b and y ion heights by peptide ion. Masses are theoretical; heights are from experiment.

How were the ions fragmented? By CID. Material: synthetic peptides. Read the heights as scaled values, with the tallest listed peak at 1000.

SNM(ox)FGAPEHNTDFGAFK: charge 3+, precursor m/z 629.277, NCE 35
183.113[3] y3++
202.082[400] b2
285.158[96] y5++
294.181[98] y2
342.671[8] y6++
349.118[863] b3
365.218[43] y3
393.195[7] y7++
422.240[112] y4
450.217[74] y8++
494.203[103] b9++
496.186[521] b4
518.746[913] y9++
551.225[107] b10++
553.208[187] b5
569.308[1000] y5
583.267[298] y10++
624.245[2] b6
631.794[195] y11++
659.262[359] b12++
667.312[860] y12++
684.335[274] y6
721.297[7] b7
732.796[15] b13++
761.307[199] b14++
785.383[355] y7
796.825[86] b15++
850.340[88] b8
870.360[67] b16++
899.426[660] y8
899.896[660] y16++
987.399[87] b9
1036.485[224] y9
1101.442[5] b10
1165.527[35] y10
1202.490[1] b11
1262.580[65] y11
1317.516[2] b12
1333.617[1] y12
1390.639[3] y13
1537.707[2] y14

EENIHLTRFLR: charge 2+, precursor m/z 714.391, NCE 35
259.092[19] b2
288.203[44] y2
312.143[6] b5++
373.135[77] b3
403.256[5] y6++
419.209[3] b7++
435.271[81] y3
471.785[56] y7++
486.219[27] b4
497.259[36] b8++
528.327[108] y8++
570.793[48] b9++
585.349[1000] y9++
591.373[36] y4
623.278[97] b5
627.336[96] b10++
649.870[833] y10++
692.420[280] y5
736.362[70] b6
805.504[59] y6
837.410[23] b7
942.563[49] y7
993.511[56] b8
1055.647[5] y8
1140.580[66] b9
1169.690[5] y9
1253.664[324] b10
1298.733[5] y10

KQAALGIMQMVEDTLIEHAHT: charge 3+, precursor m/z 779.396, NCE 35
233.114[12] y4++
257.124[71] y2
257.161[71] b2
285.174[20] b6++
297.635[6] y5++
328.162[106] y3
328.198[106] b3
354.177[22] y6++
399.235[83] b4
407.236[44] b8++
410.719[48] y7++
461.243[138] y8++
465.220[170] y4
471.265[29] b9++
512.319[164] b5
518.757[93] y9++
569.341[137] b6
583.278[116] y10++
586.320[86] b11++
594.263[239] y5
632.812[215] y11++
682.425[354] b7
698.332[235] y12++
707.347[551] y6
708.355[381] b13++
758.879[572] b14++
762.362[752] y13++
813.465[147] b8
815.421[104] b15++
820.431[230] y7
827.882[140] y14++
884.424[91] y15++
912.935[438] y16++
921.479[210] y8
936.484[150] b17++
941.524[287] b9
969.477[198] y17++
1004.995[235] y18++
1005.013[235] b18++
1036.506[288] y9
1040.514[1000] y19++
1040.532[1000] b19++
1072.564[233] b10
1104.543[714] y20++
1109.061[190] b20++
1165.548[287] y10
1171.633[166] b11
1264.617[143] y11
1300.675[53] b12
1395.657[54] y12
1415.702[99] b13
1516.750[16] b14
1523.716[25] y13
1629.834[15] b15
1654.756[25] y14
1742.918[8] b16
1871.961[3] b17

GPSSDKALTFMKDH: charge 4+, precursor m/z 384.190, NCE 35
133.738[1] y3+++
136.055[1] y2++
155.081[43] b2
156.077[21] y1
177.418[1] y4+++
200.103[2] y3++
226.441[4] y5+++
242.114[6] b3
260.123[2] y6+++
265.623[8] y4++
271.104[10] y2
286.637[3] b6++
321.497[22] y8+++
329.146[3] b4
339.157[21] y5++
364.195[64] y9+++
378.698[2] b8++
389.681[27] y6++
399.199[16] y3
402.538[13] y10+++
421.885[4] b12+++
429.222[3] b9++
431.548[48] y11+++
444.173[13] b5
446.223[45] y7++
460.559[1000] y12+++
481.742[43] y8++
492.910[25] y13+++
502.756[5] b10++
530.239[25] y4
545.789[6] y9++
568.276[1] b11++
572.267[8] b6
603.303[14] y10++
632.324[1] b12++
643.305[1] b7
646.819[8] y11++
677.308[10] y5
690.335[2] y12++
756.389[1] b8
778.355[3] y6
857.436[1] b9
891.439[1] y7

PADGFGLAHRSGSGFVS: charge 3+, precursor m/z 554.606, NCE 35
169.097[4] b2
205.118[15] y2
284.124[7] b3
341.146[1] b4
352.187[1] y3
409.208[1] y4
433.711[9] b9++
467.230[13] y9++
496.240[8] y5
502.749[9] y10++
511.762[19] b10++
545.235[13] b6
559.291[1] y11++
583.789[7] b12++
587.802[10] y12++
627.305[10] b13++
640.294[7] y7
655.815[55] b14++
658.320[7] b7
661.336[4] y13++
689.847[22] y14++
729.350[1000] b15++
729.357[1000] b8
747.360[143] y15++
778.884[485] b16++
782.879[65] y16++
796.395[7] y8
866.416[1] b9
933.454[6] y9
1004.491[2] y10
1022.517[1] b10
1109.549[1] b11
1117.575[1] y11
1166.570[1] b12
1174.596[1] y12
1321.665[1] y13
1457.692[1] b15

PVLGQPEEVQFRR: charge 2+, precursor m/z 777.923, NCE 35
310.213[161] b3
331.220[16] y2
367.234[78] b4
417.733[93] y6++
478.288[214] y3
482.254[24] y7++
495.293[490] b5
530.780[617] y8++
592.345[56] b6
594.810[128] y9++
606.347[125] y4
623.320[552] y10++
679.862[1000] y11++
690.867[60] b12++
705.415[661] y5
721.388[353] b7
729.397[340] y12++
834.458[583] y6
850.430[340] b8
949.499[82] b9
963.501[97] y7
1060.553[803] y8
1077.557[39] b10
1188.612[29] y9
1224.626[38] b11
1245.633[135] y10
1358.718[67] y11
1380.727[732] b12

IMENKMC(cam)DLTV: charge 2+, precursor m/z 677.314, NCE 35
219.134[148] y2
245.132[73] b2
332.218[33] y3
374.174[37] b3
374.180[37] b6++
447.245[46] y4
454.195[7] b7++
488.217[76] b4
511.709[74] b8++
555.252[98] y9++
568.251[148] b9++
607.276[106] y5
616.312[178] b5
618.775[1000] b10++
620.772[99] y10++
738.316[73] y6
747.353[120] b6
866.411[55] y7
907.383[190] b7
980.454[80] y8
1022.410[169] b8
1109.497[348] y9
1135.495[576] b9
1236.542[25] b10
1240.537[24] y10

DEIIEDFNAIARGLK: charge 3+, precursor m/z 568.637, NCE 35
245.077[159] b2
260.197[1] y2
272.682[1] y5++
317.218[1] y3
329.224[2] y6++
358.161[101] b3
364.742[1] y7++
421.764[3] y8++
471.245[35] b4
473.319[2] y4
495.298[13] y9++
544.357[1] y5
552.812[37] y10++
600.288[5] b5
617.333[212] y11++
657.441[1] y6
673.875[547] y12++
694.346[2] b12++
715.314[2] b6
722.857[13] b13++
728.478[1] y7
730.417[1000] y13++
779.399[1] b14++
794.938[14] y14++
842.521[1] y8
862.383[1] b7
976.426[1] b8
989.589[1] y9
1047.463[1] b9
1104.616[1] y10
1160.547[1] b10
1233.659[1] y11

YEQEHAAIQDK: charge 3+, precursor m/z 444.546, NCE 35
147.113[55] y1
195.603[3] y3++
252.145[10] y4++
262.140[26] y2
287.663[1] y5++
293.113[380] b2
323.182[11] y6++
344.140[145] b5++
379.659[74] b6++
390.198[64] y3
391.711[107] y7++
415.177[40] b7++
421.172[30] b3
456.233[59] y8++
471.719[8] b8++
503.282[168] y4
520.262[1000] y9++
535.749[12] b9++
550.214[15] b4
574.320[169] y5
584.783[541] y10++
593.262[48] b10++
645.357[141] y6
687.273[30] b5
758.310[6] b6
782.416[29] y7
829.348[19] b7
911.458[7] y8
942.432[18] b8

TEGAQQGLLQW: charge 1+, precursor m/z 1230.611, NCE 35
359.156[8] b4
446.240[8] y3
487.215[34] b5
559.324[6] y4
615.273[120] b6
616.345[37] y5
672.295[44] b7
744.404[177] y6
785.379[316] b8
872.462[99] y7
898.463[628] b9
943.500[24] y8
1000.521[123] y9
1026.521[1000] b10
1129.564[5] y10

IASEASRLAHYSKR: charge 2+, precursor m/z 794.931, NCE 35
272.160[12] b3
303.214[26] y2
358.190[16] b7++
390.246[60] y3
401.203[32] b4
414.732[8] b8++
450.251[15] b9++
472.240[20] b5
515.799[54] y8++
518.780[90] b10++
553.309[114] y4
559.272[62] b6
559.315[62] y9++
594.833[330] y10++
600.312[80] b11++
643.828[90] b12++
659.355[24] y11++
690.368[213] y5
702.871[70] y12++
707.875[193] b13++
715.373[235] b7
738.389[80] y13++
761.405[205] y6
828.457[70] b8
874.489[316] y7
899.495[148] b9
1030.590[24] y8
1036.553[212] b10
1117.623[3] y9
1188.660[8] y10
1199.617[150] b11
1286.649[27] b12
1404.734[3] y12
1414.744[1000] b13

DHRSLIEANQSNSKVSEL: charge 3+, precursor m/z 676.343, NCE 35
205.101[1] b3++
253.093[22] b2
261.145[36] y2
288.174[5] y5++
305.159[17] b5++
348.177[81] y3
361.701[77] b6++
409.194[25] b3
426.222[146] b7++
432.227[14] y8++
447.245[53] y4
461.741[220] b8++
496.226[56] b4
496.256[56] y9++
518.762[311] b9++
553.278[93] y10++
575.340[104] y5
582.791[388] b10++
588.796[76] y11++
609.310[128] b5
626.307[200] b11++
653.318[77] y12++
662.372[108] y6
683.329[54] b12++
709.860[32] y13++
722.394[133] b6
726.845[133] b13++
766.402[19] y14++
776.415[204] y7
790.892[194] b14++
840.427[610] b15++
851.437[111] b7
863.447[382] y8
883.943[571] b16++
887.968[61] y16++
922.474[116] b8
948.464[1000] b17++
956.498[32] y17++
991.505[62] y9
1036.517[68] b9
1105.548[42] y10
1164.576[6] b10
1176.585[18] y11
1251.608[4] b11
1305.628[12] y12
1365.651[1] b12
1452.683[2] b13